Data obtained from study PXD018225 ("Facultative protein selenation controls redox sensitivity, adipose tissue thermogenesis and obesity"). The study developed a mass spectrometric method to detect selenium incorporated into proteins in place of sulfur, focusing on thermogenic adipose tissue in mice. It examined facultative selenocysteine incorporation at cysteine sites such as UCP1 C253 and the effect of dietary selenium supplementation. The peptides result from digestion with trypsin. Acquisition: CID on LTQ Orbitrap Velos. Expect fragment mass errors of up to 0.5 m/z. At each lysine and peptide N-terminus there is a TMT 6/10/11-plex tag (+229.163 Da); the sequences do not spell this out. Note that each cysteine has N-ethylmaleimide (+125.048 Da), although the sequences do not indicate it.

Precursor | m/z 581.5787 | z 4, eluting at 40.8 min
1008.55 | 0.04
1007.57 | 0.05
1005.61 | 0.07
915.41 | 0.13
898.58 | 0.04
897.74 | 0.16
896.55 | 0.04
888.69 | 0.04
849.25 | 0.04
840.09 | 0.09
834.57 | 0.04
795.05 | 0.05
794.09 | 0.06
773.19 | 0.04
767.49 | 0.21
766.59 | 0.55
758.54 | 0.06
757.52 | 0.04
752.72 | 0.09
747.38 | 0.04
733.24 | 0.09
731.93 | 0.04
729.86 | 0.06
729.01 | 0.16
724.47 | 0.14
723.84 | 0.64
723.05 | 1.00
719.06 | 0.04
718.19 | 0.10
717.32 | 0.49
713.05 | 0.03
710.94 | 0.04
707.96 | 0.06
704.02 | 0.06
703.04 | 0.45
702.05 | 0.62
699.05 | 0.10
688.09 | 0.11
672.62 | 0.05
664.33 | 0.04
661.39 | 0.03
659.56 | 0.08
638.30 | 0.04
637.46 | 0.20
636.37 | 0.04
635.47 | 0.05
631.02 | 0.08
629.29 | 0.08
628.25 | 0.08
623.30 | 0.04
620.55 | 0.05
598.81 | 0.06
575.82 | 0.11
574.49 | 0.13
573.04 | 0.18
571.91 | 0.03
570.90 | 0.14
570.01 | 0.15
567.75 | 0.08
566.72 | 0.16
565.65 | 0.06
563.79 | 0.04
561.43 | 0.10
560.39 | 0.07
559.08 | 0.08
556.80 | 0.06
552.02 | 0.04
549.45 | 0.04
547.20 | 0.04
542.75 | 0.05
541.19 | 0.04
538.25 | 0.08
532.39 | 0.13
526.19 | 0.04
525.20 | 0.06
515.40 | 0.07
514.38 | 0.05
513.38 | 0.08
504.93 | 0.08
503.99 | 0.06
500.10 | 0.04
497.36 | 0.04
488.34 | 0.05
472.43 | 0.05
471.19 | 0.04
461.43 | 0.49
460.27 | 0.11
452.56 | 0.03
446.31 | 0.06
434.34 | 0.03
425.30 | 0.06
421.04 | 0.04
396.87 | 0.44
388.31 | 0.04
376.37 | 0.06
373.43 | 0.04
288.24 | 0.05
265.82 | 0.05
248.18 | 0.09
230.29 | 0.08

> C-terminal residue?
Arginine (R)

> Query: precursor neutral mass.
Multiplying (m/z − 1.00728) by 4 gives a neutral mass of 2322.286 Da.

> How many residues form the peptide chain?
16 residues in total.

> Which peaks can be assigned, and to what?
y4^2 396.87, y5^2 +E 461.43, y8^2 +PLE 631.02, y9^2 +G 659.56, y13^2 897.74, b6^2 460.27, b10^2 637.46, b11^2 +E 702.05, b12^2 +E 766.59, b15^3 +FLK 717.32, y2 or b8^2 532.39, b13^2 or y12-H2O^2 840.09

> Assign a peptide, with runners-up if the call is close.
#1 GSRPYESGPLEEFLKR | confident

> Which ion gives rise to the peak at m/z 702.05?
m/z 702.05 represents b11^2, namely the first 11 residues (GSRPYESGPLE), charge 2+.